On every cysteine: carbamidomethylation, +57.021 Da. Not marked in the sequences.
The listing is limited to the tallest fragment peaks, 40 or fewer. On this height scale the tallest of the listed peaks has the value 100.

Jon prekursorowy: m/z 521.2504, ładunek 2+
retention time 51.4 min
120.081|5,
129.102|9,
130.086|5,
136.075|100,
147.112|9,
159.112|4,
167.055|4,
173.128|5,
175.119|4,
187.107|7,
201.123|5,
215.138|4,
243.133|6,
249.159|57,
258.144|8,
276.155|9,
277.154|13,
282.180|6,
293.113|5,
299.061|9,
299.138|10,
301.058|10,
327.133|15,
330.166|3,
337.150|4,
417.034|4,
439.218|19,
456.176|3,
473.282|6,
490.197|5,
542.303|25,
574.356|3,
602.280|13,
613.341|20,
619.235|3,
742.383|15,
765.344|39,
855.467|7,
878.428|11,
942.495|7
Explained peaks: 147.112 = y1 +K, 276.155 = y2 +E, 439.218 = y3 +Y, 602.280 = y4 +Y, 765.344 = y5 +Y, 878.428 = y6 +L, 277.154 = b2 +YL, 129.102 = y1-H2O, 130.086 = y1-NH3, 258.144 = y2-H2O, 249.159 = a2, 293.113 = internal YE, 299.138 = internal YY-CO, 327.133 = internal YY, 456.176 = internal YYE, 490.197 = internal YYY, 619.235 = internal YYYE, 136.075 = immonium Y
Sequences that fit:
#1 YLYYYEK - 0.99
Calculated monoisotopic mass: 1040.4855 Da
Intensity explained: 67%
Bonds covered: 6 of 6
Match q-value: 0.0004
Measured neutral mass: 1040.486 Da

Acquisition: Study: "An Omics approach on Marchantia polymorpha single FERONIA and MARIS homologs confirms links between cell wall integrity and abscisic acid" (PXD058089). Species: Marchantia polymorpha. The sample: run type: fraction series; material: thallus with rhizoids; pooled conditions: Tak-1, Tak-2, Mpfer-1, Mpmri-1; extract: strong cation exchange fractionation; fraction: SCX fraction 7. Digestion enzyme: trypsin. These are HCD spectra acquired on Q Exactive Plus.